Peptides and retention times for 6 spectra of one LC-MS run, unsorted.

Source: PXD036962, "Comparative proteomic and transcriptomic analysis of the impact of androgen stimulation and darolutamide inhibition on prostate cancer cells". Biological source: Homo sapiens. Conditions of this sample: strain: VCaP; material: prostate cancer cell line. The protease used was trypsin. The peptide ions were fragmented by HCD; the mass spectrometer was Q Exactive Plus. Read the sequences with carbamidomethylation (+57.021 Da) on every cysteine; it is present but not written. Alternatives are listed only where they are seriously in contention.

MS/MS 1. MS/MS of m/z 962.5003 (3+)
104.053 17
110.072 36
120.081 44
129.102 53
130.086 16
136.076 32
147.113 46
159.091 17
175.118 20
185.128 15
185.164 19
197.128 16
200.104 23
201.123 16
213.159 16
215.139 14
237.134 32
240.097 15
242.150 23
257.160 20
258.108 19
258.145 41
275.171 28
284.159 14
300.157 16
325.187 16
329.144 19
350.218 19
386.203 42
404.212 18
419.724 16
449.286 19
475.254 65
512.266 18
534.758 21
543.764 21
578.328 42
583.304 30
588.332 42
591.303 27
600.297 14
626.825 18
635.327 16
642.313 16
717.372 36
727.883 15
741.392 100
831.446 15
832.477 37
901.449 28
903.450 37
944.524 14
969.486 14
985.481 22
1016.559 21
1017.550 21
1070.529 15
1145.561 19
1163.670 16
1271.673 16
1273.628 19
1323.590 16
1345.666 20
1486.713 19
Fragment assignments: {"immonium M": 104.053, "immonium H": 110.072, "y1-H2O": 129.102, "y1-NH3": 130.086, "immonium Y": 136.076, "y1": 147.113, "immonium W": 159.091, "internal LA": 185.128, "internal VL-CO": 185.164, "internal TL-H2O": 197.128, "internal AQ": 200.104, "internal LS": 201.123, "internal VL": 213.159, "internal TL": 215.139, "b2": 237.134, "internal QE-H2O": 240.097, "y2-H2O": 257.160, "internal QE": 258.108, "y2-NH3": 258.145, "y2": 275.171, "internal AQE": 329.144, "b3": 350.218, "y3-H2O": 386.203, "y3": 404.212, "b7++": 419.724, "b4": 449.286, "y4": 475.254, "b9-H2O++": 534.758, "b9++": 543.764, "b5": 578.328, "y5": 588.332, "b10-H2O++": 591.303, "y6": 717.372, "b6": 741.392, "y7": 903.450, "b8": 985.481, "y20-H2O++": 1145.561, "y10": 1273.628}
Assignment: HVLVEYPM(+15.99)TLSLAAAQELWELAEQK
Certainty: high, 99%
Eluted at 116.0 min

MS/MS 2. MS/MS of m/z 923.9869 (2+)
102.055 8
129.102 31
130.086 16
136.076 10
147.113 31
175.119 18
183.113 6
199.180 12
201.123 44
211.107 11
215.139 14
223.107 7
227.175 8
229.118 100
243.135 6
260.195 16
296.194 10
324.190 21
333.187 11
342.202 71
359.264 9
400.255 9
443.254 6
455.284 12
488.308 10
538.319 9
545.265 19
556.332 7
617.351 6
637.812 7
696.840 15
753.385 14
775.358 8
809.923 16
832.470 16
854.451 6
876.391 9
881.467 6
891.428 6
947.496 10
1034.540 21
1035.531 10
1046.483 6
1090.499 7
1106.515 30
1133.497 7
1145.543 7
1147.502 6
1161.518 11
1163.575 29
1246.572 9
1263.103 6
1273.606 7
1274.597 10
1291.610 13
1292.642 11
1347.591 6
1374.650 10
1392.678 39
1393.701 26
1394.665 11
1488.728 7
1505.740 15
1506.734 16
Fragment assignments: {"a1": 102.055, "y1-H2O": 129.102, "y1-NH3": 130.086, "y1": 147.113, "internal IL-CO": 199.180, "a2": 201.123, "b2-H2O": 211.107, "internal LT": 215.139, "internal IL": 227.175, "b2": 229.118, "y2": 260.195, "b3-H2O": 324.190, "b3": 342.202, "y3": 359.264, "b4": 455.284, "y4": 488.308, "b5-H2O": 538.319, "b5": 556.332, "y5": 617.351, "y11-NH3++": 637.812, "y12++": 696.840, "y13++": 753.385, "y14++": 809.923, "y7": 832.470, "y8": 947.496, "y9": 1034.540, "y10": 1163.575, "y11-H2O": 1273.606, "y11-NH3": 1274.597, "y12-H2O": 1374.650, "y12": 1392.678, "y13": 1505.740, "y13 isotope": 1506.734}
Assignment: EVILTQESDSKEEVIK
Certainty: high, 99%
Eluted at 46.5 min

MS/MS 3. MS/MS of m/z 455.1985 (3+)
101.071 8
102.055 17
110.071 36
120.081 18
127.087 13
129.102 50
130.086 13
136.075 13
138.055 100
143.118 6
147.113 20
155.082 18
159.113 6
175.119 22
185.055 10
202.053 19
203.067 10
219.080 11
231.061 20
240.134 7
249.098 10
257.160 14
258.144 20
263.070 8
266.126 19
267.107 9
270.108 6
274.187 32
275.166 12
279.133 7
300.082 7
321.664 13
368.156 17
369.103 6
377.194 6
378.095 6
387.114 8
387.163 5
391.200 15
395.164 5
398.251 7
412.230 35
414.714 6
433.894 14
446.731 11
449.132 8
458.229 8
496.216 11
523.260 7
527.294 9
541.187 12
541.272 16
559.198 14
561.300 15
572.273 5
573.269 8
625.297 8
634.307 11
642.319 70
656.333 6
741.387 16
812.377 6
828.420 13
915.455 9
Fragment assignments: {"immonium Q": 101.071, "immonium E": 102.055, "immonium H": 110.071, "y1-H2O": 129.102, "y1-NH3": 130.086, "y1": 147.113, "b2-CH4SO": 155.082, "b2": 219.080, "y2-H2O": 257.160, "y2-NH3": 258.144, "b3-CH4SO": 270.108, "y5++": 321.664, "internal TEH": 368.156, "internal M(+15.99)DD": 378.095, "internal EHQ": 395.164, "y3": 412.230, "y7++": 414.714, "b4": 449.132, "y8++": 458.229, "internal TEHQ": 496.216, "y4-H2O": 523.260, "y4": 541.272, "b6-CH4SO": 559.198, "y5-NH3": 625.297, "y5": 642.319, "y6": 741.387, "y7": 828.420, "y8": 915.455}
Assignment: AM(+15.99)DDSSVTEHQK
Certainty: high, 99%
Probably co-isolated: RIQEEM(+15.99)EKER (3+, m/z 455.23): y1 175.119, b3 398.251, b4 527.294, y4 561.300, b5 656.333
Eluted at 21.9 min

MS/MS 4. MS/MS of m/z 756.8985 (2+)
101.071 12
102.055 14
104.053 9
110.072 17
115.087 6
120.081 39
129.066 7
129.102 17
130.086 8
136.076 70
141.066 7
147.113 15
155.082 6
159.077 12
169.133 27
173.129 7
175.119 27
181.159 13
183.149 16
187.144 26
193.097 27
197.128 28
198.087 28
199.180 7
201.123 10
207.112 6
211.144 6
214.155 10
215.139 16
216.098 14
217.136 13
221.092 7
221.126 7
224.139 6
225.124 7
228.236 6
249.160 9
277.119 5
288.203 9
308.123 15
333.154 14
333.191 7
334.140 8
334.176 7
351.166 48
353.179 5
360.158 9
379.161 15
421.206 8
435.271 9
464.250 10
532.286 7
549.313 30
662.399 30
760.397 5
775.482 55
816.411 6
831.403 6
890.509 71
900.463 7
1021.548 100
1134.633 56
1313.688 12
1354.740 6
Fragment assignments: {"immonium M": 104.053, "immonium F": 120.081, "immonium Y": 136.076, "b2-H2O": 141.066, "b2": 159.077, "y1": 175.119, "internal GY-CO": 193.097, "b3-H2O": 198.087, "b3": 216.098, "internal GY": 221.092, "y2": 288.203, "internal SGY": 308.123, "internal GYL": 334.176, "a4": 351.166, "internal LMD": 360.158, "b4": 379.161, "internal SGYL": 421.206, "y3": 435.271, "y4-NH3": 532.286, "y4": 549.313, "y5": 662.399, "y6": 775.482, "y7": 890.509, "y8": 1021.548, "y9": 1134.633}
Assignment: ASGYLMDLINFLR
Certainty: high, 99%
Eluted at 110.0 min

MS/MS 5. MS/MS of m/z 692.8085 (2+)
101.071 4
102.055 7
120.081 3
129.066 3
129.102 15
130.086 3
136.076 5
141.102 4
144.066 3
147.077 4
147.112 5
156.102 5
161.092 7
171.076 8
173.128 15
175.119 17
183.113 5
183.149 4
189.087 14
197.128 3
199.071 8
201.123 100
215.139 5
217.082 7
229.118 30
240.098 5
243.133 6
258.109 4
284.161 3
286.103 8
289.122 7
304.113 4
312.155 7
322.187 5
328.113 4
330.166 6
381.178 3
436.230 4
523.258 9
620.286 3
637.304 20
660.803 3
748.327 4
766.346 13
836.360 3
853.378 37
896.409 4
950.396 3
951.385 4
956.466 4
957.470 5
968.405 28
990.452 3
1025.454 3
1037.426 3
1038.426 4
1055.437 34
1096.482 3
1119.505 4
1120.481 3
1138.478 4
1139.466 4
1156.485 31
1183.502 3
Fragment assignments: {"immonium E": 102.055, "immonium F": 120.081, "internal TS-CO": 161.092, "internal TS-H2O": 171.076, "y1": 175.119, "internal TS": 189.087, "internal IT-H2O": 197.128, "internal SE-H2O": 199.071, "a2": 201.123, "internal IT": 215.139, "internal SE": 217.082, "b2": 229.118, "internal TSD-H2O": 286.103, "internal TSD": 304.113, "b3-H2O": 312.155, "y2": 322.187, "b3": 330.166, "y3": 436.230, "y4": 523.258, "y5": 637.304, "y6": 766.346, "y7": 853.378, "y8-H2O": 950.396, "y8-NH3": 951.385, "y8": 968.405, "y9-H2O": 1037.426, "y9-H2O isotope": 1038.426, "y9": 1055.437, "y10-H2O": 1138.478, "y10-NH3": 1139.466, "y10": 1156.485}
Assignment: DITSDSENSNFR
Certainty: fairly high, 90%
Eluted at 37.3 min

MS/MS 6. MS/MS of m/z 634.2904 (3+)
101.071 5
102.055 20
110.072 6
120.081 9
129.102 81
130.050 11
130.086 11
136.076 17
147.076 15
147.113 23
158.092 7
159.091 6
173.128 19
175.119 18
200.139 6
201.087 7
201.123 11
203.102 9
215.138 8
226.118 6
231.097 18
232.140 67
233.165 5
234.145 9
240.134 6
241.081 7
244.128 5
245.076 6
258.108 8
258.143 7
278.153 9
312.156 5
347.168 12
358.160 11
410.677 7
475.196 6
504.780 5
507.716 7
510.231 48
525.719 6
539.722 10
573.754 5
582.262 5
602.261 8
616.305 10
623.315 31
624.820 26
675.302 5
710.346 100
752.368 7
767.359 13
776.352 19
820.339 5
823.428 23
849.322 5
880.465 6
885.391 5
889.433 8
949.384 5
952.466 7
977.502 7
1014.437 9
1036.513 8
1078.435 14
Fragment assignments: {"immonium E": 102.055, "immonium Y": 136.076, "y1-NH3": 158.092, "internal IS-CO": 173.128, "y1": 175.119, "b2": 200.139, "internal IS": 201.123, "y2": 232.140, "internal KD": 244.128, "internal DE": 245.076, "y5++": 312.156, "y3": 347.168, "b7++": 410.677, "b8++": 475.196, "y4": 510.231, "b9++": 539.722, "y5": 623.315, "y6": 710.346, "b7": 820.339, "y7": 823.428, "b8-CH4SO": 885.391, "b8": 949.384, "y8": 952.466, "b9-CH4SO": 1014.437, "b9": 1078.435}
Assignment: AKKDDM(+15.99)DEEISIYDGR
Certainty: high, 98%
Eluted at 39.9 min